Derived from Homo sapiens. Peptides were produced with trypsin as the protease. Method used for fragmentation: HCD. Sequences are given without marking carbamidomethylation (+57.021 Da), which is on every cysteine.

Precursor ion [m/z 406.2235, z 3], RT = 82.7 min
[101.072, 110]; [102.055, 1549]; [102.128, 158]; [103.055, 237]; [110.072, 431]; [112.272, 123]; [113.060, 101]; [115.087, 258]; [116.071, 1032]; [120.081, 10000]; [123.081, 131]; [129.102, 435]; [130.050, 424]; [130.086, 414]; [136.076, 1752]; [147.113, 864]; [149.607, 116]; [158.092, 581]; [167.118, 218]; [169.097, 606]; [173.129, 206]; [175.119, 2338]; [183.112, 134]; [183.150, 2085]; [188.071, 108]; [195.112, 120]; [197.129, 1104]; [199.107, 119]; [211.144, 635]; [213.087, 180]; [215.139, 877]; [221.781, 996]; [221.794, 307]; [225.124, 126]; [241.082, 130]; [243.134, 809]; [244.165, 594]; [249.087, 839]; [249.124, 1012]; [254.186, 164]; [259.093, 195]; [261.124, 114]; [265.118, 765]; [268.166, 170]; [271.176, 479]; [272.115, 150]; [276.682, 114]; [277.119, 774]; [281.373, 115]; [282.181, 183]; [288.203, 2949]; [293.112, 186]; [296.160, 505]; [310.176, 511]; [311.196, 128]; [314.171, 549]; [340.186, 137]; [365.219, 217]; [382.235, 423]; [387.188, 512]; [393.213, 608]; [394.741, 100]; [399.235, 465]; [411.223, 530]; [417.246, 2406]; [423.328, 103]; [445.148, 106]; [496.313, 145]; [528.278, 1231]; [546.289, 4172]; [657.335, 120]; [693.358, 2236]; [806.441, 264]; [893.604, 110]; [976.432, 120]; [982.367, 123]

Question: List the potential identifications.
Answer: ELAPLFEELR
Confidence: 99%

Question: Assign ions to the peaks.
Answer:
| m/z | ion |
|---|---|
| 102.055 | a1 |
| 120.081 | imm. F |
| 158.092 | y1-17 |
| 169.097 | internal-AP |
| 175.119 | y1 |
| 183.150 | internal-PL-28 |
| 211.144 | internal-PL |
| 215.139 | a2 |
| 225.124 | b2-18 |
| 241.082 | internal-EE-18 |
| 243.134 | b2 |
| 249.124 | internal-FE-28 |
| 259.093 | internal-EE |
| 271.176 | y2-17 |
| 277.119 | internal-FE |
| 282.181 | internal-LAP |
| 288.203 | y2 |
| 296.160 | b3-18 |
| 314.171 | b3 |
| 393.213 | b4-18 |
| 399.235 | y3-18 |
| 411.223 | b4 |
| 417.246 | y3 |
| 528.278 | y4-18 |
| 546.289 | y4 |
| 693.358 | y5 |
| 806.441 | y6 |

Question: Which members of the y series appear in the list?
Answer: y1, y2, y3, y4, y5 and y6.

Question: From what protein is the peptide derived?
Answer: Ragulator complex protein LAMTOR3 (LAMTOR3, Q9UHA4), residues 109 to 118.